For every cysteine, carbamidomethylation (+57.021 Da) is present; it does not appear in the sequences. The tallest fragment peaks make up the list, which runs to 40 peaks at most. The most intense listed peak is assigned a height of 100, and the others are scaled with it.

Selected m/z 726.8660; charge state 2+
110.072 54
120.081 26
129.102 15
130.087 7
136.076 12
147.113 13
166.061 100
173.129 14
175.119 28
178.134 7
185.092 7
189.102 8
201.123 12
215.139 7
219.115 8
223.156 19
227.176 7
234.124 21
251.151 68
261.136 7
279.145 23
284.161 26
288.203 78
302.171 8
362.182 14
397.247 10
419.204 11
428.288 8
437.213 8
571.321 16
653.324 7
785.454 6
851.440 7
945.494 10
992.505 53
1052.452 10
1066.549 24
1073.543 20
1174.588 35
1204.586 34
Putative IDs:
  [Formyl]-HITGACTLPADLR - fairly confident, 85%
Mods: formylation on the N-terminus
Formula: C61H101N19O20S
Calculated monoisotopic mass: 1451.7191 Da
Mass error: -1.1 ppm
Intensity explained: 56%
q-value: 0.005
Order not fixed by the main ion series: A5-C6, T7-L8, P9-D11
Ions assigned:
110.072 54 imm(H)
120.081 26 n/a
129.102 15 n/a
130.087 7 n/a
136.076 12 n/a
147.113 13 n/a
166.061 100 b1
173.129 14 n/a
175.119 28 y1
178.134 7 n/a
185.092 7 n/a
189.102 8 n/a
201.123 12 n/a
215.139 7 internal-IT
219.115 8 n/a
223.156 19 n/a
227.176 7 n/a
234.124 21 n/a
251.151 68 a2
261.136 7 b2-H2O
279.145 23 b2
284.161 26 n/a
288.203 78 y2
302.171 8 n/a
362.182 14 b3-H2O
397.247 10 n/a
419.204 11 b4-H2O
428.288 8 n/a
437.213 8 b4
571.321 16 y5
653.324 7 n/a
785.454 6 y7
851.440 7 n/a
945.494 10 n/a
992.505 53 n/a
1052.452 10 n/a
1066.549 24 n/a
1073.543 20 y10
1174.588 35 y11
1204.586 34 n/a

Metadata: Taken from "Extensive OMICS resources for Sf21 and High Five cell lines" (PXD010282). Species listed for the study: Spodoptera frugiperda and Trichoplusia ni. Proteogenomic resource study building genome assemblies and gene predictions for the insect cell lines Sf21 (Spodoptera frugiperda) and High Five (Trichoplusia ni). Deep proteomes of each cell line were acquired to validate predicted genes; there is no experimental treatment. Conditions of this sample: strain: Sf21; material: cells; extract: tryptic peptides, high pH reversed-phase prefractionated; method: MaxQuant Andromeda peak list, HCD FTMS. Digestion protease: trypsin. Fragment m/z values are singly charged equivalents where a charge could be assigned, and as recorded otherwise.